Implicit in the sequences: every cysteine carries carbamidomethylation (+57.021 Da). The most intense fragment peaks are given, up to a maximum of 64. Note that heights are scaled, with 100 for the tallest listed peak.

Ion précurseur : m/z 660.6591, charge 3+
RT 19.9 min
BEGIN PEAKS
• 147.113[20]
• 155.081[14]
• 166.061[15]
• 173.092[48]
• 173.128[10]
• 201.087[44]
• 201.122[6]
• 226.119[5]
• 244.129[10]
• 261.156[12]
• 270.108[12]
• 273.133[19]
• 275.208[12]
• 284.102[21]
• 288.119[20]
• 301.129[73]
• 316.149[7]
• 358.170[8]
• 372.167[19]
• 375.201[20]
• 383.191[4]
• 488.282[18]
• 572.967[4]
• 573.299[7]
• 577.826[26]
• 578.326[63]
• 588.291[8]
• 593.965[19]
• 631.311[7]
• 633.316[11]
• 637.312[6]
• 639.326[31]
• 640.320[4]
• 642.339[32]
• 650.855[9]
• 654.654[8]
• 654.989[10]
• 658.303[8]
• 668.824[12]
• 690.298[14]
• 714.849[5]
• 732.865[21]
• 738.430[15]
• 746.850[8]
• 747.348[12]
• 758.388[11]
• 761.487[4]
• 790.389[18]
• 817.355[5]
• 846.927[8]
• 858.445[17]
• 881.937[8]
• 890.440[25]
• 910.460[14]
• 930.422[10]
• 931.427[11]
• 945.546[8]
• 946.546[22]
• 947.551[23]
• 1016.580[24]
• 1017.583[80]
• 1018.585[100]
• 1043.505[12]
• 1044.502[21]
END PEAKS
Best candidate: AESLDKAM[Oxidation]AHGDHIINNK
Confidence in the match: 99%
Modifications: oxidation on M8
Molecular formula: C82H134N26O29S
Precursor mass error: +1.2 ppm
Backbone bonds with an ion: 13 of 17
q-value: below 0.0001
Observed mass: 1978.955 Da
Residues whose order the peaks leave open: A1-E2, M8-H10, G11-D12
Peak assignments: 147.113 [y1+]; 261.156 [y2+]; 375.201 [y3+]; 488.282 [y4+]; 738.430 [y6+]; 910.460 [y8+]; 633.316 [y11++]; 668.824 [y12++]; 732.865 [y13++]; 790.389 [y14++]; 846.927 [y15++]; 890.440 [y16++]; 593.965 [y16+++]; 201.087 [b2+]; 288.119 [b3+]; 690.298 [b13++]; 746.850 [b14++]; 244.129 [y2-NH3+]; 358.170 [y3-NH3+]; 758.388 [y14-CH4SO++]; 858.445 [y16-CH4SO++]; 881.937 [y16-NH3++]; 270.108 [b3-H2O+]; 383.191 [b4-H2O+]; 173.092 [a2+]; 639.326 [parent-CH4SO+++]; 654.654 [parent-H2O+++]; 654.989 [parent-NH3+++]; 316.149 [int SLD]; 747.348 [b14++ isotope]

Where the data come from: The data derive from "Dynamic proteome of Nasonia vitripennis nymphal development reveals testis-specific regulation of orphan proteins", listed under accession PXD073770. The material is from Nasonia vitripennis. Protein digestion was performed with trypsin. Instrument for these spectra: Q Exactive HF.